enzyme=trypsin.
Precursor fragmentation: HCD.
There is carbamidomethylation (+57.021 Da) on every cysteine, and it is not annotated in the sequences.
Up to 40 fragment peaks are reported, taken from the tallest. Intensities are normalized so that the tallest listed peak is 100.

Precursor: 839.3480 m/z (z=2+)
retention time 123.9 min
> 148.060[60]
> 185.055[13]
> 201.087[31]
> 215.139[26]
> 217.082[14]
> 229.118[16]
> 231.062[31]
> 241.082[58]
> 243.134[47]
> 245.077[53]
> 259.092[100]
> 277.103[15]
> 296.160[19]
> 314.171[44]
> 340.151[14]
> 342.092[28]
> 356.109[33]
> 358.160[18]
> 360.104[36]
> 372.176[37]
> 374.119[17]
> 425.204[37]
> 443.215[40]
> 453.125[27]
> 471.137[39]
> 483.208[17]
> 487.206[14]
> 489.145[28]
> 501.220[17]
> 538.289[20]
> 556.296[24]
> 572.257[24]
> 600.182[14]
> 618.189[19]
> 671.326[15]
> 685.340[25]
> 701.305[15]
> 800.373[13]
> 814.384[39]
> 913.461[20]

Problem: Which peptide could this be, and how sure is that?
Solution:
* ELAELEEVEEDDEE - very high, 99%

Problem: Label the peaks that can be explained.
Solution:
- 148.060: y1+
- 277.103: y2+
- 243.134: b2+
- 314.171: b3+
- 443.215: b4+
- 556.296: b5+
- 685.340: b6+
- 814.384: b7+
- 259.092: y2-H2O+
- 374.119: y3-H2O+
- 489.145: y4-H2O+
- 618.189: y5-H2O+
- 296.160: b3-H2O+
- 425.204: b4-H2O+
- 538.289: b5-H2O+
- 215.139: a2+
- 201.087: int. AE
- 217.082: int. ED-CO
- 229.118: int. EV
- 231.062: int. DD
- 245.077: int. ED
- 340.151: int. EEV-H2O
- 342.092: int. EDD-H2O
- 358.160: int. EEV
- 360.104: int. EDD
- 372.176: int. ELE
- 487.206: int. EEVE
- 501.220: int. ELEE